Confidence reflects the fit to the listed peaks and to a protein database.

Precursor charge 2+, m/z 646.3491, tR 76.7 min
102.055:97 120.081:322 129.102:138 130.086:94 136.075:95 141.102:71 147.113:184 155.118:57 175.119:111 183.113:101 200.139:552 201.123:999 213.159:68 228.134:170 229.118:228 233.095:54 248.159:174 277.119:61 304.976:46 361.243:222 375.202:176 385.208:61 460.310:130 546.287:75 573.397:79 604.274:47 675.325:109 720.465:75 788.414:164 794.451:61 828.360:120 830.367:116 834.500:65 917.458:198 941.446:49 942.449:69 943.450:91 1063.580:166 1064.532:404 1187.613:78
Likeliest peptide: DLDNNFLVLTK - high, 99%
Mods: none
Chemical formula: C58H94N14O19
Theoretical neutral mass: 1290.6820 Da
Precursor mass error: +1.3 ppm
Share of listed intensity explained: 50%
Bonds covered: 8 of 10
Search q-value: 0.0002
Observed mass: 1290.684 Da
Order not shown by the fragments: D1-L2, D3-N4
Peak assignments: 120.081 imm F; 129.102 y1-H2O; 130.086 y1-NH3; 147.113 y1; 201.123 a2; 213.159 internal-LV; 229.118 b2; 248.159 y2; 361.243 y3; 375.202 internal-NFL; 460.310 y4; 573.397 y5; 720.465 y6; 834.500 y7; 1063.580 y9

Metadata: Proteins were cut into peptides with trypsin. The instrument was Q Exactive HF-X, and the fragmentation method was HCD.